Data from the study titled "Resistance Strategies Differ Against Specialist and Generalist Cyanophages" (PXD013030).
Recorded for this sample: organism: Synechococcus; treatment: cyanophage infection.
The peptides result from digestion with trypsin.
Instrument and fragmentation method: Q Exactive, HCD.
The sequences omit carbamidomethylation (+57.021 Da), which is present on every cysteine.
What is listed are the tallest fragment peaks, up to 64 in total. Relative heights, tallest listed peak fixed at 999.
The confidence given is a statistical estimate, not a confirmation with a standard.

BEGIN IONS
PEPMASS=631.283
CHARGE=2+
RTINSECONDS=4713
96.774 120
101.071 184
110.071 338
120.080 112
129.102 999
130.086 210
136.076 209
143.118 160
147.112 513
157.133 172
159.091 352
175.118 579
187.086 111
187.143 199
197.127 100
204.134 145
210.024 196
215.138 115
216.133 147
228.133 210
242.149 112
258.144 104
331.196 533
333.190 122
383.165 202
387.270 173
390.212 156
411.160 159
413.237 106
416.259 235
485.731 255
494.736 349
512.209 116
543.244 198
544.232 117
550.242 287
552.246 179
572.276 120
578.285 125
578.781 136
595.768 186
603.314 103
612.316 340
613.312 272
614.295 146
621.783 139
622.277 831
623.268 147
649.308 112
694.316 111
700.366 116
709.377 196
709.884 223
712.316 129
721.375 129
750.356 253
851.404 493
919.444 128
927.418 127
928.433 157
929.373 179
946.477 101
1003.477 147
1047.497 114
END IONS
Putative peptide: ASDHTTVCGWK 99%
Calculated mass: 1260.5557 Da
Matched intensity: 49%
Bonds covered: 10 of 10
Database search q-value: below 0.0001
Identified fragments:
* 147.112 = y1
* 333.190 = y2
* 390.212 = y3
* 550.242 = y4
* 649.308 = y5
* 750.356 = y6
* 851.404 = y7
* 494.736 = y8^2
* 552.246 = y9^2
* 595.768 = y10^2
* 411.160 = b4
* 512.209 = b5
* 712.316 = b7
* 929.373 = b9
* 129.102 = y1-H2O
* 130.086 = y1-NH3
* 485.731 = y8-H2O^2
* 543.244 = y9-H2O^2
* 694.316 = b7-H2O
* 383.165 = a4
* 622.277 = parent-H2O^2
* 110.071 = imm H
* 159.091 = imm W